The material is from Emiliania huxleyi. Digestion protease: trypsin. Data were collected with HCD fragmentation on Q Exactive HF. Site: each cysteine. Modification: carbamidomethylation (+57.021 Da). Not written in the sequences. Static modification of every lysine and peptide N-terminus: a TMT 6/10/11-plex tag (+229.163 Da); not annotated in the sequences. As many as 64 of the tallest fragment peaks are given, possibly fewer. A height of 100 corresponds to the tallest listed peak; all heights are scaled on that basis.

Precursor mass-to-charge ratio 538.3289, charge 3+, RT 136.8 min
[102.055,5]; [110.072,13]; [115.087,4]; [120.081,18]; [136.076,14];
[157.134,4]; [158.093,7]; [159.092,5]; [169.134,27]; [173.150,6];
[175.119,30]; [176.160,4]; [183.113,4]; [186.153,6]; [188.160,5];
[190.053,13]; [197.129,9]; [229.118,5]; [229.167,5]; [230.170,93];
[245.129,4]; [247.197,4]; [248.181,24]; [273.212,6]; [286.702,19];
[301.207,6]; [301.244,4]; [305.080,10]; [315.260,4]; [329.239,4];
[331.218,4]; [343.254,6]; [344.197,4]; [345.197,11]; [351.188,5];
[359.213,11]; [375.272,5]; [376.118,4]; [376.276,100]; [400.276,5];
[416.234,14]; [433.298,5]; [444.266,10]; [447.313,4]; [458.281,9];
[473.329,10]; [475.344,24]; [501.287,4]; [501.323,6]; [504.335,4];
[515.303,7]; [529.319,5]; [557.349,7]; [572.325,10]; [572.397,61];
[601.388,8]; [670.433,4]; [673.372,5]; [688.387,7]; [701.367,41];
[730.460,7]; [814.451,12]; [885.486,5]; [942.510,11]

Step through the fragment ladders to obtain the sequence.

The 3+ precursor at m/z 538.3289 corresponds to a neutral mass of 1611.965 Da.

Series: y; read from: C-terminus; start: water plus a proton (19.018):
y1 376.276: +357.258 = K(+229.16)
y2 475.344: +99.068 = V
y3 572.397: +97.053 = P
The whole peptide (MH+) lies 1040.58 above the last y ion, matching a stretch that the mass alone does not identify

With a proton (1.007) as the starting point, the b ladder from the N-terminus reads:
b1 359.213: +358.206 = E with the terminal +229.16
b2 458.281: +99.068 = V
b3 515.303: +57.022 = G
b4 572.325: +57.022 = G
b5 701.367: +129.042 = E
b6 814.451: +113.084 = L/I
b7 885.486: +71.035 = A
b8 942.510: +57.024 = G

Joining the ladders at b 942.510 and y 572.397: 99.07 = V

matched_peptide = EVGGELAGVPVK; calculated_mass = 1611.960 Da. The ladders do not distinguish L from I.

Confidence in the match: 99%
Peak annotations: 376.276 is y1, 475.344 is y2, 572.397 is y3, 286.702 is y3 2+, 359.213 is b1, 458.281 is b2, 515.303 is b3, 572.325 is b4, 701.367 is b5, 814.451 is b6, 885.486 is b7, 942.510 is b8, 331.218 is a1, 673.372 is a5, 102.055 is imm. E, 230.170 is tag ion